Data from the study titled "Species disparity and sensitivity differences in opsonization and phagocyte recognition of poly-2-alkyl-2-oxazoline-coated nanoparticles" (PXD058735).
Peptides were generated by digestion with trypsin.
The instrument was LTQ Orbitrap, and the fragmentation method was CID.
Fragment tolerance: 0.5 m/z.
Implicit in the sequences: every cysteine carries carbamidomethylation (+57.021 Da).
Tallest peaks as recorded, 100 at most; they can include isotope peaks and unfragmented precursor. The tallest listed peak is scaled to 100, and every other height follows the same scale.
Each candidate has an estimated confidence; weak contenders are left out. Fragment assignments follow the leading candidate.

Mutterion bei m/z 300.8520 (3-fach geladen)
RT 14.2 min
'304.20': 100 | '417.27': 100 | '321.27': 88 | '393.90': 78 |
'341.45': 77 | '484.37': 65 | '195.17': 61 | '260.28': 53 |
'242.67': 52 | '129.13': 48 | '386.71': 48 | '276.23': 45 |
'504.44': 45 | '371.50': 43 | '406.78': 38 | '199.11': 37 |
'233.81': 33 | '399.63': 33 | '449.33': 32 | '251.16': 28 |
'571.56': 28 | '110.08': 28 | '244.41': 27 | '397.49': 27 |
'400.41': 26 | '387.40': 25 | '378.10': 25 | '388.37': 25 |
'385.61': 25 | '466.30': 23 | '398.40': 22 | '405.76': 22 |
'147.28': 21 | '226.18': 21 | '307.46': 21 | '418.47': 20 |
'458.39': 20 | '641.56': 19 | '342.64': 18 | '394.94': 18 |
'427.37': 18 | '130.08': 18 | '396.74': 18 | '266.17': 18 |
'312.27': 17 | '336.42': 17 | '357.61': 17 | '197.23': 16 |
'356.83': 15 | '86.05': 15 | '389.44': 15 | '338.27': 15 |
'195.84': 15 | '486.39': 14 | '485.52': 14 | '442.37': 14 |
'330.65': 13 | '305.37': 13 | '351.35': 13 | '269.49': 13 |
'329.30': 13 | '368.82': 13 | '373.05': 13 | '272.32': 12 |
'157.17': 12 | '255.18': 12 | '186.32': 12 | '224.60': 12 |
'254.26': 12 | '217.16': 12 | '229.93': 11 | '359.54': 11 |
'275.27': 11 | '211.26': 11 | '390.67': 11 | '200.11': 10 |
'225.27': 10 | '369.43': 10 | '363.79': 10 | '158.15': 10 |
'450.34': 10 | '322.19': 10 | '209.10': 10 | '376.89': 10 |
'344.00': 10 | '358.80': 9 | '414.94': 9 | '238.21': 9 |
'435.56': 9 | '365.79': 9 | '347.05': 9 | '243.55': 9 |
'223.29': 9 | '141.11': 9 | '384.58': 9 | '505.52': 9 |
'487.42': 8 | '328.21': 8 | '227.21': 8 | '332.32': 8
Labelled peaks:
ion	m/z
y1	147.28
y2	260.28
y4	484.37
y4^2	242.67
y6^2	373.05
b2	304.20
b3	417.27
b4	504.44
b5	641.56
b5^2	321.27
a2	276.23
a1 or y1-18	129.13
immonium L/I	86.05
immonium H	110.08
y4+i	485.52
b4+i	505.52
Top candidate: RFISHIK
Match confidence: firm
Modified residues: none
Elemental formula: C42H69N13O9
Monoisotopic mass: 899.5341 Da
Mass error: +0.1 ppm
Observed mass: 899.534 Da